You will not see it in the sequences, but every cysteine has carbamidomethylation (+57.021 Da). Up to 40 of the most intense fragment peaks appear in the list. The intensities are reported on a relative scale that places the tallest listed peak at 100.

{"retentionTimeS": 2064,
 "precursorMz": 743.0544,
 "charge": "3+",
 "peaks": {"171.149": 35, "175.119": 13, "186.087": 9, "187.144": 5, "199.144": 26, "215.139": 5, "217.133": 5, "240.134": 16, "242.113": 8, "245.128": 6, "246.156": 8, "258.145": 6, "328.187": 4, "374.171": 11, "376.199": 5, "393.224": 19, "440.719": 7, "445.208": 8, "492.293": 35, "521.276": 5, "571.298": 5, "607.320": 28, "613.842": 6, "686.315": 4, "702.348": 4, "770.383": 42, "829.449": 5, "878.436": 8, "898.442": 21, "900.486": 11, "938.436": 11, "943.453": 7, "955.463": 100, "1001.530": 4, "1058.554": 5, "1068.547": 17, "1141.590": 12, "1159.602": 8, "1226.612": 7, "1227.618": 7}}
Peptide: VVEKPFEATGTLGQYDVFAR, probability 99%
Theoretical neutral mass: 2226.1321 Da
Precursor error: +4.2 ppm
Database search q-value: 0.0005
From protein: Small ribosomal subunit protein uS9 (rpsI, B5Y7R4)
Position in protein: 46-65
Protein's organism: Coprothermobacter proteolyticus
Precursor neutral mass: 2226.141 Da
Fragment ions:
171.149,a2
175.119,y1
186.087,internal GQ
187.144,internal TL-CO
199.144,b2
215.139,internal TL
217.133,internal PF-CO
240.134,internal EK-H2O
245.128,internal PF
246.156,y2
258.145,internal EK
328.187,b3
374.171,internal PFE
376.199,y3-NH3
393.224,y3
440.719,y7-H2O++
445.208,internal PFEA
492.293,y4
571.298,b11-H2O++
607.320,y5
770.383,y6
829.449,b7
898.442,y7
900.486,b8
938.436,y8-NH3
955.463,y8
1001.530,b9
1058.554,b10
1068.547,y9
1141.590,b11-H2O
1159.602,b11
1226.612,y11
1227.618,y11 iso1

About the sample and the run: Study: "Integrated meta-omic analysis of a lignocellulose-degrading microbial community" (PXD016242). Sample conditions: organism: SEM1b microbial consortium (Ruminiclostridium thermocellum, Coprothermobacter proteolyticus, Methanothermobacter thermautotrophicus and others); material: cells from culture; medium: spruce cellulose medium; time: 13 h. Proteolytic enzyme: trypsin. The measurements used Q Exactive as the mass spectrometer and HCD for fragmentation.